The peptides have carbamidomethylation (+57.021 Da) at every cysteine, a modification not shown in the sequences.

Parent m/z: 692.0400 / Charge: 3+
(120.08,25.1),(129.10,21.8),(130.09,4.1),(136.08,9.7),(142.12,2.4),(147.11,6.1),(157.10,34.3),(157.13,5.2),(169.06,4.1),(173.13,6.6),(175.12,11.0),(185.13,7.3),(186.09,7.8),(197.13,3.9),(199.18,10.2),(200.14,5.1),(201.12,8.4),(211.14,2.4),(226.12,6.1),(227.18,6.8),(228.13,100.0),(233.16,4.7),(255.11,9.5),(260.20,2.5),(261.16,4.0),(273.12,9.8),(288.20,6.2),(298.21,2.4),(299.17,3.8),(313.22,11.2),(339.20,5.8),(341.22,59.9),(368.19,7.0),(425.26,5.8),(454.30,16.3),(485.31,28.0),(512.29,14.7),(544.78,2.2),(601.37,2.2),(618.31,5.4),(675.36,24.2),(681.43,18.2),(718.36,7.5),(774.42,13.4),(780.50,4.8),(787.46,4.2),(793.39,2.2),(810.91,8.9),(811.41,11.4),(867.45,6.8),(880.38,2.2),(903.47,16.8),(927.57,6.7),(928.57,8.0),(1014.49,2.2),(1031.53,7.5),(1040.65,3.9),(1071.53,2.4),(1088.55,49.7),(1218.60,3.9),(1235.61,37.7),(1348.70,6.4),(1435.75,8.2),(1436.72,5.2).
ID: (+43.01)-LALIGQSLFGQEVYSHLR
Match probability: 99%
Calculated mass: 2073.1007 Da | Intensity explained: 81% | Source protein: Mitochondrial 10-formyltetrahydrofolate dehydrogenase (ALDH1L2, Q3SY69) | Residues: 25-42 | Protein's organism: Homo sapiens
Ion assignments: 120.08 [immonium F], 129.10 [a1], 136.08 [immonium Y], 157.10 [b1], 157.13 [AL-CO internal], 173.13 [SL-CO internal], 175.12 [y1], 185.13 [AL internal], 186.09 [GQ internal], 199.18 [LI-CO internal], 200.14 [a2], 201.12 [SL internal], 227.18 [LI internal], 228.13 [b2], 233.16 [LF-CO internal], 255.11 [GQS-H2O internal], 261.16 [LF internal], 273.12 [GQS internal], 288.20 [y2], 298.21 [ALI internal], 299.17 [IGQ internal], 313.22 [a3], 341.22 [b3], 425.26 [y3], 454.30 [b4], 512.29 [y4], 544.78 [y9²⁺], 618.31 [y10²⁺], 675.36 [y5], 718.36 [y12²⁺], 774.42 [y6], 810.91 [y14²⁺], 811.41 [y14²⁺ isotope], 867.45 [y15²⁺], 903.47 [y7], 1014.49 [y8-NH3], 1031.53 [y8], 1071.53 [y9-NH3], 1088.55 [y9], 1235.61 [y10], 1348.70 [y11]

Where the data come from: The sample was sourced from Homo sapiens. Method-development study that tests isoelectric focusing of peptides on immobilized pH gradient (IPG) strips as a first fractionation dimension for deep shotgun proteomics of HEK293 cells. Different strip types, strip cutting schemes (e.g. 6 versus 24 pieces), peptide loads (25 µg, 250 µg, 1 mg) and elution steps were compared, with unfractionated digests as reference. Sample conditions: run type: fraction series; strain: HEK293; material: cells; dose: 250 µg peptide; fraction: 04. The digestion used trypsin. Tandem mass spectra were obtained by HCD.